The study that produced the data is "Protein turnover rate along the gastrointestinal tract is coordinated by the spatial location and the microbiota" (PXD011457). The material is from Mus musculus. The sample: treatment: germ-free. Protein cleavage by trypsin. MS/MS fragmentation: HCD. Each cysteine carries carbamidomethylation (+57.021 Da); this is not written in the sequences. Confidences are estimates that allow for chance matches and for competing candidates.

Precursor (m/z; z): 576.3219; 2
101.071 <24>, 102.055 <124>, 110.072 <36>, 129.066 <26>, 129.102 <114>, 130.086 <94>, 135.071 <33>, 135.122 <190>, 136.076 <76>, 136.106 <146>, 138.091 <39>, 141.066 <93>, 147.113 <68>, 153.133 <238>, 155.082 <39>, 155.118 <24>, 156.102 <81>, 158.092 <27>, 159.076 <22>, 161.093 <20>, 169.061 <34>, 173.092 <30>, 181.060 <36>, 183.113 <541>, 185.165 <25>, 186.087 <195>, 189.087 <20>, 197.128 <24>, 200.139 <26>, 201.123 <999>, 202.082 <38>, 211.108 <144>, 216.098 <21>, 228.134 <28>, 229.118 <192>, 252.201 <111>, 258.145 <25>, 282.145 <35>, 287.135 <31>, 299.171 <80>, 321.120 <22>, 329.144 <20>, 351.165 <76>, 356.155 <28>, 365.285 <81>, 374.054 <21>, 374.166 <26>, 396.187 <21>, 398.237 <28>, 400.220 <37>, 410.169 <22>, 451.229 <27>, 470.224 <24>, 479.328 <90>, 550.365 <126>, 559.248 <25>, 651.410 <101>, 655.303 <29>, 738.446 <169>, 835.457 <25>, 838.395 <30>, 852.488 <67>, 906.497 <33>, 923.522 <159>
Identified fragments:
153.133,y(1)
252.201,y(2)
365.285,y(3)
479.328,y(4)
550.365,y(5)
651.410,y(6)
738.446,y(7)
852.488,y(8)
923.522,y(9)
229.118,b(2)
135.122,y(1)-18
136.106,y(1)-17
835.457,y(8)-17
906.497,y(9)-17
211.108,b(2)-18
282.145,b(3)-18
396.187,b(4)-18
655.303,b(7)-18
102.055,a(1)
201.123,a(2)
155.082,int. TA-18
158.092,int. AN-28
161.093,int. ST-28
173.092,int. TA
186.087,int. AN
189.087,int. ST
200.139,int. NL-28
202.082,int. NS
228.134,int. NL
287.135,int. TAN
299.171,int. ANL
374.166,int. ANST
398.237,int. ANLV
400.220,int. TANL
Best hit: EVANSTANLVK(+6.02)
Reliability: 99%
Mods: a heavy SILAC label on K11 | Molecular formula: C42[13C]6H84N14O18 | Monoisotopic mass: 1150.6289 Da | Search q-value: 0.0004 | Order not fixed by the main ion series: E1-V2